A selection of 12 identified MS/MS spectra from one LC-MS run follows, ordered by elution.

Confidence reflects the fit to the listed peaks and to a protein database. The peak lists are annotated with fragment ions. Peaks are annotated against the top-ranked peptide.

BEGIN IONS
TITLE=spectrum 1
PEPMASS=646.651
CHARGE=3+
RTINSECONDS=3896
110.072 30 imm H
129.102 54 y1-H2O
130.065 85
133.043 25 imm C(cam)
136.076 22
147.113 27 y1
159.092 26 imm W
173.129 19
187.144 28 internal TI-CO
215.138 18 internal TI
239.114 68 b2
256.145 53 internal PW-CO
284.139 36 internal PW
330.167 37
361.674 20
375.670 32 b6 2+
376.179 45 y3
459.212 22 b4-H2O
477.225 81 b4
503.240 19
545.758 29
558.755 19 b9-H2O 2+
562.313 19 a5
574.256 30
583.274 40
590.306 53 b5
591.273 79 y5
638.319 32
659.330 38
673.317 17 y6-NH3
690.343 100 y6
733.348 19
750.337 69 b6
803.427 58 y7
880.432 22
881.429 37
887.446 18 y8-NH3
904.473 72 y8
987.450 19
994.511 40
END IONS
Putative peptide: THTHIC(+57.02)PWTIVNTNDK isolated at M+1 (99%)
Formula: C84H129N25O26S | Intensity explained: 67% | From protein: ADP/GDP-polyphosphate phosphotransferase (ppk2, A0AAI8MHA8) | Protein's organism: Helicobacter cinaedi | Observed mass: 1936.931 Da (M+1 peak)

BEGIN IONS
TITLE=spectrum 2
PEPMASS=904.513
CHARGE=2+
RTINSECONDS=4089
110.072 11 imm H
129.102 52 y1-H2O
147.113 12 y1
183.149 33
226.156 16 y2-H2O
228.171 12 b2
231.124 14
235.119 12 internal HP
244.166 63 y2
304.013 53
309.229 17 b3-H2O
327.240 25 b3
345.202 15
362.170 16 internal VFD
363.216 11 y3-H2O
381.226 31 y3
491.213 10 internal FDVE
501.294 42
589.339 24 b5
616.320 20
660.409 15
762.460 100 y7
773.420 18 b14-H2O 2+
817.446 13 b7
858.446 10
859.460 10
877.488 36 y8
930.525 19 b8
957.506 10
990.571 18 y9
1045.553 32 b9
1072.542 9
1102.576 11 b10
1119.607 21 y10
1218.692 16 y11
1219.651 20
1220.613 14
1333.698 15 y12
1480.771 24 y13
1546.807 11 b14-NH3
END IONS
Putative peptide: KVVFDVELN(+0.98)GPVKHPK isolated at M+1 (90%)
Formula: C84H135N21O23 | Intensity explained: 71% | From protein: YceI-like domain protein (HCBAA847_0086, A0AAI8QF86) | Protein's organism: Helicobacter cinaedi | Observed mass: 1807.011 Da (M+1 peak)

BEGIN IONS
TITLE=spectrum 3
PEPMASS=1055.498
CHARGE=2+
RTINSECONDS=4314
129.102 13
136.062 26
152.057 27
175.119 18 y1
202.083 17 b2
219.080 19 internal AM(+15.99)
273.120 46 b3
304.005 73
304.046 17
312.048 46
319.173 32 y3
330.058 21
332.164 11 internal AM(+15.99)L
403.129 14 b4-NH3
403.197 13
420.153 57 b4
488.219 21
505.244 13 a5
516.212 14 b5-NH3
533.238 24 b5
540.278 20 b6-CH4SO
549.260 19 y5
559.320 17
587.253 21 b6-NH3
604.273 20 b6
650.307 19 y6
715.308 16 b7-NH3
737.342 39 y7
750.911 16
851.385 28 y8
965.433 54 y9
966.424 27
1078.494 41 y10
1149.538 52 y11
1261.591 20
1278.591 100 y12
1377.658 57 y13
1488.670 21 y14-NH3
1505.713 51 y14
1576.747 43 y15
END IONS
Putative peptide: SNAM(+15.99)LAQVEALNNSTTESGR isolated at M+1 (99%)
Formula: C83H141N27O35S | Intensity explained: 72% | From protein: Monooxygenase (HCBAA847_2291, A0AAI8QHA4) | Protein's organism: Helicobacter cinaedi | Observed mass: 2108.981 Da (M+1 peak)

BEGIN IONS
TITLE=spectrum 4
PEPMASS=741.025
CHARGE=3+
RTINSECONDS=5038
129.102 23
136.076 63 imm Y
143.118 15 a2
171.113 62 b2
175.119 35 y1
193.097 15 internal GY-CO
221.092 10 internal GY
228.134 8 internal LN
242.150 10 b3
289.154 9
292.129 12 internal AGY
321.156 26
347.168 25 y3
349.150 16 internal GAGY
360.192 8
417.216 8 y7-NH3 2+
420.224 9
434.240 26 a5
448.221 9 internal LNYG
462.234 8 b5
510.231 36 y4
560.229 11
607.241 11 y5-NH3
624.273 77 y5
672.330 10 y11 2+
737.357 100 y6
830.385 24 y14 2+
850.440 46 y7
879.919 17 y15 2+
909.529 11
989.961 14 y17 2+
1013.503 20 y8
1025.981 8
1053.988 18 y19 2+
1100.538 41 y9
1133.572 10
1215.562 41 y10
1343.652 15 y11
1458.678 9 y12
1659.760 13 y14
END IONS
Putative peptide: LGAGYVSNDKDSYILNYGDR isolated at M+1 (99%)
Formula: C97H146N26O34 | Intensity explained: 87% | From protein: Outer membrane protein (HCBAA847_0961, A0AAI8MM87) | Protein's organism: Helicobacter cinaedi | Observed mass: 2220.053 Da (M+1 peak)

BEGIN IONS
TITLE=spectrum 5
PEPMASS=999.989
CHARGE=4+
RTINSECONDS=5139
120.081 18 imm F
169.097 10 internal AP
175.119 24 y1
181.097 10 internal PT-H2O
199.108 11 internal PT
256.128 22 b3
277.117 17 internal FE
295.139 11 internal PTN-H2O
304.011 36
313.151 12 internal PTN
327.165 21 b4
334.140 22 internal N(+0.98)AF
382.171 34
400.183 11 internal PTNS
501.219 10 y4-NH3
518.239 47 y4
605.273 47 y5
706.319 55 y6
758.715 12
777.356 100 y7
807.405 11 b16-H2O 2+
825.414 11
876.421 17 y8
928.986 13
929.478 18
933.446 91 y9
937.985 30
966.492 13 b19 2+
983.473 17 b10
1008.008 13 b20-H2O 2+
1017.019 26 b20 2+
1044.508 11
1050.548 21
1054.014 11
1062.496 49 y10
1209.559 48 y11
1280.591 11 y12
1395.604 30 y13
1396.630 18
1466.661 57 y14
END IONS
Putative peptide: SAPAPTQTQTPKPQPTQTATPTNSVAN(+0.98)AFEGVATSPMDR (85%); else something else (15%)
Formula: C169H270N48O62S | Intensity explained: 80% | Observed mass: 3995.927 Da

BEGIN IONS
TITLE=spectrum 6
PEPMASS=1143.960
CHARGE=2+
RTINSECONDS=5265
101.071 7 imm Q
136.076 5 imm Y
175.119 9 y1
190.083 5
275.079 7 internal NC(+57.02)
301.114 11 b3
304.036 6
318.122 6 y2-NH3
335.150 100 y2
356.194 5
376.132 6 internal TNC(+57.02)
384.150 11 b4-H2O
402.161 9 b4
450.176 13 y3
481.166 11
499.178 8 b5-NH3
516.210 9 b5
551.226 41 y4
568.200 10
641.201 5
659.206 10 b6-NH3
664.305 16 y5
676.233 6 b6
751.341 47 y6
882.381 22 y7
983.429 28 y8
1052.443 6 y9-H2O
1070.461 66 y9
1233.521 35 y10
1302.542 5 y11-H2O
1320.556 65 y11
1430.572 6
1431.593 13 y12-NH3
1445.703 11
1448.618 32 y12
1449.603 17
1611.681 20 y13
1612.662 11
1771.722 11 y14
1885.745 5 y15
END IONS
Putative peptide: N(+0.98)GQTNC(+57.02)YQSYSTMSITDC(+57.02)R (98%)
Formula: C90H139N27O37S3 | Intensity explained: 88% | From protein: Ribonuclease pancreatic (RNASE1, P61823) | Protein's organism: Bos taurus | Observed mass: 2285.905 Da

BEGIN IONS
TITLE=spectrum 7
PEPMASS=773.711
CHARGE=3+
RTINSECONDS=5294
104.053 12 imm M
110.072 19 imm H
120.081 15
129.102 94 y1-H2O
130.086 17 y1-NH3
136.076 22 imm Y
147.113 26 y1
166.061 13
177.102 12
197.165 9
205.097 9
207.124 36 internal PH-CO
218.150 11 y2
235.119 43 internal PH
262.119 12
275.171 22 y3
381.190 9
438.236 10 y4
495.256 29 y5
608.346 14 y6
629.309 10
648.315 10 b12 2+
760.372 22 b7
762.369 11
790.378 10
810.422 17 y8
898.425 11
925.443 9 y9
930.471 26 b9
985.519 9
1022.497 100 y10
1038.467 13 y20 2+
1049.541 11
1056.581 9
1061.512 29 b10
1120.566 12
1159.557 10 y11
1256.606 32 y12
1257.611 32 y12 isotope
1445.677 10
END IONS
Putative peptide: KLC(+57.02)DSGVIGMPHPDAMIGYGAK isolated at M+2 (99%)
Formula: C100H161N27O30S3 | Intensity explained: 79% | Observed mass: 2318.111 Da (M+2 peak)

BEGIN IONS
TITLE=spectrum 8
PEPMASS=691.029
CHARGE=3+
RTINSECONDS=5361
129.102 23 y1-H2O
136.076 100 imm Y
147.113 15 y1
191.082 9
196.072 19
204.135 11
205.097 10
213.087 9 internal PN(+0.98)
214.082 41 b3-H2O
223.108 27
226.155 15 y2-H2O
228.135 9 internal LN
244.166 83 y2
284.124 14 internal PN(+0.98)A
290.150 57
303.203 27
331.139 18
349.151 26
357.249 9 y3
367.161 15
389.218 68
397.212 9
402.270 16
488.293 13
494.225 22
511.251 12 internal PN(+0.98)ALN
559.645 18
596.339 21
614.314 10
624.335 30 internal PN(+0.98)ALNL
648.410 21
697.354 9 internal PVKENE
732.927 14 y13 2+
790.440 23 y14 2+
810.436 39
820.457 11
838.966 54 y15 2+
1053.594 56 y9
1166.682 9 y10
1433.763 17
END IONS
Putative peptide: GSSYPN(+0.98)ALNLPVKENELPK (85%); else GSSYPNALN(+0.98)LPVKENELPK (5%)
Formula: C92H147N23O31 | Intensity explained: 52% | From protein: D-3-phosphoglycerate dehydrogenase (serA, A0AAI8MLS1) | Protein's organism: Helicobacter cinaedi | Observed mass: 2070.065 Da

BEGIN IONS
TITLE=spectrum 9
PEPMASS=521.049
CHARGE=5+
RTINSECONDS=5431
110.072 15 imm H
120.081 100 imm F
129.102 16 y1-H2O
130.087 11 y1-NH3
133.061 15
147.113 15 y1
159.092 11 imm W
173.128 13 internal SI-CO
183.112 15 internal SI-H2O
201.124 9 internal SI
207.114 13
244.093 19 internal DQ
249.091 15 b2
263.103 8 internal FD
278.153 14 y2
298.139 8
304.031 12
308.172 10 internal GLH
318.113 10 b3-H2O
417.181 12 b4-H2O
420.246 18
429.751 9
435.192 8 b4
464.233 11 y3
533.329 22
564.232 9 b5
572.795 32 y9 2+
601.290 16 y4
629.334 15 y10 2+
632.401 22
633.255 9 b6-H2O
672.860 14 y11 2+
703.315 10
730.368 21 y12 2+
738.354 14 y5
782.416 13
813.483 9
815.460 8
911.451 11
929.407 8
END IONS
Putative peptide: TM(+15.99)SVESFDQVDSIGLHVHHWMK isolated at M+2 (99%)
Formula: C114H171N31O35S2 | Intensity explained: 71% | Observed mass: 2600.209 Da (M+2 peak)

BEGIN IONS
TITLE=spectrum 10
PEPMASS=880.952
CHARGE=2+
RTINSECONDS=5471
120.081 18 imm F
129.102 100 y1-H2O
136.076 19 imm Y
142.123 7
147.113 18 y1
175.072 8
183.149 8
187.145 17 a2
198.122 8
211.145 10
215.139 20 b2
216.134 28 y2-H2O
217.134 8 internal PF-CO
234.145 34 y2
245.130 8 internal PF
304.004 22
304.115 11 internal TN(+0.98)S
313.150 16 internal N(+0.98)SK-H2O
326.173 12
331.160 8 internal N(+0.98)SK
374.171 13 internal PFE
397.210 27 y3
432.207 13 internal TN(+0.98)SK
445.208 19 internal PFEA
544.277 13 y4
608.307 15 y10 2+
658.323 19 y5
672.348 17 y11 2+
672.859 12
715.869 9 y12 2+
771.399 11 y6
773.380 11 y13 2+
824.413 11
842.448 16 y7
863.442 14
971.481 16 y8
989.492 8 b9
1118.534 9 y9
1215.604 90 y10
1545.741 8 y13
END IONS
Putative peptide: ITN(+0.98)SKPFEAINFYSK isolated at M+1 (90%)
Formula: C82H122N18O25 | Intensity explained: 85% | From protein: 2-nitropropane dioxygenase (npd, A0AAI8ML33) | Protein's organism: Helicobacter cinaedi | Observed mass: 1759.889 Da (M+1 peak)

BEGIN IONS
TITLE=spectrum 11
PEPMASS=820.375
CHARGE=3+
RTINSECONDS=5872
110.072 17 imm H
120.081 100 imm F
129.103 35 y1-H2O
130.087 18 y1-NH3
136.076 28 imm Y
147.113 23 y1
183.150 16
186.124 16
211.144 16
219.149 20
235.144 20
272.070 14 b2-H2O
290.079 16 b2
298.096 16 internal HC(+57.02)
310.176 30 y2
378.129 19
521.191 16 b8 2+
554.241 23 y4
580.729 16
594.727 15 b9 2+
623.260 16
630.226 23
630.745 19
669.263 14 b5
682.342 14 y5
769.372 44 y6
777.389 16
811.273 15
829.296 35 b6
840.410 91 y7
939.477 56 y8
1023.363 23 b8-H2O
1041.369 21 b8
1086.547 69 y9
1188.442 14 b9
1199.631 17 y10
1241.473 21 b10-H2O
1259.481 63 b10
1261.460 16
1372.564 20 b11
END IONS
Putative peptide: EC(+57.02)ELHC(+57.02)PDFAIFVASKDEYK isolated at M+1 (99%)
Formula: C109H160N26O35S2 | Intensity explained: 79% | From protein: 2-oxoglutarate-acceptor oxidoreductase subunit (oorD, A0AAI8MK68) | Protein's organism: Helicobacter cinaedi | Observed mass: 2458.103 Da (M+1 peak)

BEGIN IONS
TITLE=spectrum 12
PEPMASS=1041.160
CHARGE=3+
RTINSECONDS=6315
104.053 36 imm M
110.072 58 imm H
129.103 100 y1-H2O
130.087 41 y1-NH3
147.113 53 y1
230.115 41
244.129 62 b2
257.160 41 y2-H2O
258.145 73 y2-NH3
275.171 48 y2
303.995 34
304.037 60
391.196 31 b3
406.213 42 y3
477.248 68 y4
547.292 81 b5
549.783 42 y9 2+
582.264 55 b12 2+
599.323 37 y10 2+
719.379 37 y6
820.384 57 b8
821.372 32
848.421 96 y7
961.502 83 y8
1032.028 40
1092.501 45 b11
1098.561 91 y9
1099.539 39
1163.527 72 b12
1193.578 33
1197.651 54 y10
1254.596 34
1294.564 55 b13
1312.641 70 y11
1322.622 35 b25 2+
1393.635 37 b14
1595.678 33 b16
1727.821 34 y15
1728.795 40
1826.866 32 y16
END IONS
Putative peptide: KDFGVGTDTGNAMVSDNVDVHIELEAMQK isolated at M+1 (99%)
Formula: C131H210N36O48S2 | Intensity explained: 83% | From protein: YceI-like domain protein (HCBAA847_0086, A0AAI8QF86) | Protein's organism: Helicobacter cinaedi | Observed mass: 3120.458 Da (M+1 peak)

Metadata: Derived from Helicobacter cinaedi CCUG 18818 = ATCC BAA-847. Recorded for this sample: strain: ATCC BAA-847. Proteolysis: trypsin. The instrument was Q Exactive HF.